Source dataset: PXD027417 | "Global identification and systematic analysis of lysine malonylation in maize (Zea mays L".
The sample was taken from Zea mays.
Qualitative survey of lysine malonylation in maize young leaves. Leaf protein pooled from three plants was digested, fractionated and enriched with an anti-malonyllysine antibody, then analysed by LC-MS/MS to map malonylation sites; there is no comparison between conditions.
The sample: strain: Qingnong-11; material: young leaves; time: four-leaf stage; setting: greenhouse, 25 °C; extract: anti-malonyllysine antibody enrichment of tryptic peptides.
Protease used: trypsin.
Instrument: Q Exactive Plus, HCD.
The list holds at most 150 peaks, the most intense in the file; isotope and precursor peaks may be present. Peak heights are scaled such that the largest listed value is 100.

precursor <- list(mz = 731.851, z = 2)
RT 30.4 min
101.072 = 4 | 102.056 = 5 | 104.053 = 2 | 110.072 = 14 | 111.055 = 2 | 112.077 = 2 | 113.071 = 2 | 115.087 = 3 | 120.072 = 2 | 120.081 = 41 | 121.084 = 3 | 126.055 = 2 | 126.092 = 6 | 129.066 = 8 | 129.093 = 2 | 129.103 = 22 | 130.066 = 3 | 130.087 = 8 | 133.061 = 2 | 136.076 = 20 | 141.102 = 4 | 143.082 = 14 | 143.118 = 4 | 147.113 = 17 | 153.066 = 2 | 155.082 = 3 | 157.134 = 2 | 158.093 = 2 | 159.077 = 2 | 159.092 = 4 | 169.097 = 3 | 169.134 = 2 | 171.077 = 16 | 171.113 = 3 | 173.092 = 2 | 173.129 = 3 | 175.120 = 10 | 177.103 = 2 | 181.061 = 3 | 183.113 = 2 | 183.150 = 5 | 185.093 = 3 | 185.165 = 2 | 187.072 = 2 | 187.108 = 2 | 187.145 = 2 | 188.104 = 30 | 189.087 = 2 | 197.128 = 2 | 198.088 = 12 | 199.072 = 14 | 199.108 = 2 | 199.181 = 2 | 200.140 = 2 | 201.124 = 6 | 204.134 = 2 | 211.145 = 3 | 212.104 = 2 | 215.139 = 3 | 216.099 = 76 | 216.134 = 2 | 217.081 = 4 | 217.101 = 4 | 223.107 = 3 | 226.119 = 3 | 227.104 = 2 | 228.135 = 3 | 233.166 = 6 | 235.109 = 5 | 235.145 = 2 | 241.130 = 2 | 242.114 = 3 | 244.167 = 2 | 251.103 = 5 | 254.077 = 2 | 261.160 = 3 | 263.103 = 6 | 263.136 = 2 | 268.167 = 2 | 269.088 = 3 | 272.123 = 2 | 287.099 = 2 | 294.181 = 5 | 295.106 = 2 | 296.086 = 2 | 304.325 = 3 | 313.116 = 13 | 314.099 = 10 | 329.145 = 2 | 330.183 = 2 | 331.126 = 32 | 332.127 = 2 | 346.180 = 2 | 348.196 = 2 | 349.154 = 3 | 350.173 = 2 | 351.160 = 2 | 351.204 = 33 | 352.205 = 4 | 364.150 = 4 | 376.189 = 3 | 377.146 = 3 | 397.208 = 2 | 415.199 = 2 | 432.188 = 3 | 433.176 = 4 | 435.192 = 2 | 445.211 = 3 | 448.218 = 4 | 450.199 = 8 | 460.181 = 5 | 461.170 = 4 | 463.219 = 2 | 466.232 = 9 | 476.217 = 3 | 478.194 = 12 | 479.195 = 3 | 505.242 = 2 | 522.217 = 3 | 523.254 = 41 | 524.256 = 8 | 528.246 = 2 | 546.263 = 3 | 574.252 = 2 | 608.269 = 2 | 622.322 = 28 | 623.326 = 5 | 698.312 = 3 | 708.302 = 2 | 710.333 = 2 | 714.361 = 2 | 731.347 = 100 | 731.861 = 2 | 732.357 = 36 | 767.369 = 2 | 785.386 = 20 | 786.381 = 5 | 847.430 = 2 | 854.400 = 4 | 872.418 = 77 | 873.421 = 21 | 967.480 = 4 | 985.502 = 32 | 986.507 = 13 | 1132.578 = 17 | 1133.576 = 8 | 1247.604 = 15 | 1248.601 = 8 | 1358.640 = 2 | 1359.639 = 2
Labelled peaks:
* 872.418 = y8
* 216.099 = b2
* 120.081 = imm. F
* 523.254 = y5
* 351.204 = y3
* 331.126 = b3
* 985.502 = y9
* 188.104 = a2
* 622.322 = y6
* 129.103 = y1-H2O
* 873.421 = y8 isotope
* 785.386 = y7
* 136.076 = imm. Y
* 147.113 = y1
* 1132.578 = y10
* 1247.604 = y11
* 199.072 = b2-NH3
* 986.507 = y9 isotope
* 313.116 = b3-H2O
* 478.194 = b4
* 198.088 = b2-H2O
* 314.099 = b3-NH3
* 466.232 = y4
* 1133.576 = y10 isotope
* 1248.601 = y11 isotope
* 130.087 = y1-NH3
* 524.256 = y5 isotope
* 450.199 = a4
* 263.103 = int. DF
* 233.166 = int. FI-CO
* 201.124 = int. IS
* 623.326 = y6 isotope
* 460.181 = b4-H2O
* 786.381 = y7 isotope
* 235.109 = int. DF-CO
* 294.181 = y2
* 251.103 = int. SY
* 854.400 = y8-H2O
* 364.150 = int. TDF
* 217.081 = int. TD
* 448.218 = y4-H2O
* 352.205 = y3 isotope
* 461.170 = b4-NH3
* 217.101 = b2 isotope
* 223.107 = int. SY-CO
* 261.160 = int. FI
* 377.146 = int. GDGF
* 173.129 = int. IS-CO
* 376.189 = int. DFI
* 479.195 = b4 isotope
* 121.084 = imm. F isotope
* 574.252 = b5-NH3
* 332.127 = b3 isotope
* 350.173 = int. SYV
* 329.145 = int. VGDG
* 330.183 = int. FIS-H2O
* 189.087 = int. TD-CO
* 505.242 = y5-H2O
* 463.219 = int. DFIS
* 348.196 = int. FIS
* 272.123 = int. VGD
* 235.145 = int. YV-CO
* 263.136 = int. YV
* 767.369 = y7-H2O
* 183.113 = int. IS-H2O
* 435.192 = int. YVGD
Shortlist:
- NTDFISYVGDGFK | 0.99
Modifications: none | Explained intensity: 66% | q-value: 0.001